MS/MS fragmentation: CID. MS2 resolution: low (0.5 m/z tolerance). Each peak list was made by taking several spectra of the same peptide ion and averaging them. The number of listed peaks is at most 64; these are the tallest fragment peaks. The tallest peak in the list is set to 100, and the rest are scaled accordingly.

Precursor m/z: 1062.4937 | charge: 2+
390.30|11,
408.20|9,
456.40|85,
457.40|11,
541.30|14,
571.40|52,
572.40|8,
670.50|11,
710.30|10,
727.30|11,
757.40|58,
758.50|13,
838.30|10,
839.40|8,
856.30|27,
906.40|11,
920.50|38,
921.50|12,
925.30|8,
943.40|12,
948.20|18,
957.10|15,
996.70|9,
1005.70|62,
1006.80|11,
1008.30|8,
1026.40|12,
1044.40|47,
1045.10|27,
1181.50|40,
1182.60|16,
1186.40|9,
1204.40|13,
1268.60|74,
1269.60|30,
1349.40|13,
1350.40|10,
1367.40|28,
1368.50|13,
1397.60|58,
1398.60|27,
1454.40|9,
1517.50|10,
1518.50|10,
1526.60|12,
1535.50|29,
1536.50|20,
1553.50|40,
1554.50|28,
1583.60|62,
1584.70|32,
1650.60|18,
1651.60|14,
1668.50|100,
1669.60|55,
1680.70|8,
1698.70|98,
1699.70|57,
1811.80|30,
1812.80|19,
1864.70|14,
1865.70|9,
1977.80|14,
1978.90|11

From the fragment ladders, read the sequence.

Since the precursor at m/z 1062.4937 has charge 2+, its neutral mass is 2122.973 Da.

y series, read from the C-terminus, beginning at water plus a proton (19.018):
y 456.40: +437.38 = a stretch that the mass alone does not identify
y 571.40: +115.00 = D
y 670.50: +99.10 = V
y 757.40: +86.90 = S
y 920.50: +163.10 = Y
y 1181.50: +261.00 = a gap that fits F + N, or M(+15.99) + N (order open)
y 1268.60: +87.10 = S
y 1397.60: +129.00 = E
y 1526.60: +129.00 = E
y 1583.60: +57.00 = G
y 1698.70: +115.10 = D
y 1811.80: +113.10 = L/I
Remainder from the last y ion to MH+: 312.18 = a mass that would fit R + R

The b series is read from the N-terminus and starts from a proton (1.007):
b 541.30: +540.29 = a stretch that the mass alone does not identify
b 727.30: +186.00 = a gap that fits W, or A + D, or E + G, or S + V (order open)
b 856.30: +129.00 = E
b 943.40: +87.10 = S
b 1044.40: +101.00 = T
b 1204.40: +160.00 = a gap that fits C + G (order open)
b 1367.40: +163.00 = Y
b 1454.40: +87.00 = S
b 1553.50: +99.10 = V
b 1668.50: +115.00 = D
b 1864.70: +196.20 = a gap that fits P + V (order open)
b 1977.80: +113.10 = L/I
End of the b ladder to MH+ - H2O: 128.17 = K/Q

Reading, N- to C-terminus: {312.18}LDGEEST{160.00}YSVD{196.20}L(K/Q) (unresolved stretches are given as masses). Mass does not tell L from I, so L stands for either.

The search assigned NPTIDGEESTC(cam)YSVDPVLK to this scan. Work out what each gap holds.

312.18 = NPT (calculated 312.143)
160.00 = C(cam) (calculated 160.031)
196.20 = PV (calculated 196.121)
Calculated mass 2122.973 Da; observed 2122.973 Da.

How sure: 99%
Annotation:
mz,ion
408.20,b_4-H2O
456.40,y_4
457.40,y_4 13C
541.30,b_5
571.40,y_5
572.40,y_5 13C
670.50,y_6
710.30,b_7-NH3
727.30,b_7
757.40,y_7
758.50,y_7 13C
838.30,b_8-H2O
856.30,b_8
906.40,y_16^2
920.50,y_8
921.50,y_8 13C
925.30,b_9-H2O
943.40,b_9
957.10,y_17^2
1005.70,y_18^2
1026.40,b_10-H2O
1044.40,b_10
1181.50,y_10
1182.60,y_10 13C
1186.40,b_11-H2O
1204.40,b_11
1268.60,y_11
1269.60,y_11 13C
1349.40,b_12-H2O
1350.40,b_12-H2O 13C
1367.40,b_12
1368.50,b_12 13C
1397.60,y_12
1398.60,y_12 13C
1454.40,b_13
1526.60,y_13
1535.50,b_14-H2O
1536.50,b_14-H2O 13C
1553.50,b_14
1554.50,b_14 13C
1583.60,y_14
1584.70,y_14 13C
1650.60,b_15-H2O
1668.50,b_15
1669.60,b_15 13C
1680.70,y_15-H2O
1698.70,y_15
1699.70,y_15 13C
1811.80,y_16
1812.80,y_16 13C
1864.70,b_17
1865.70,b_17 13C
1977.80,b_18
1978.90,b_18 13C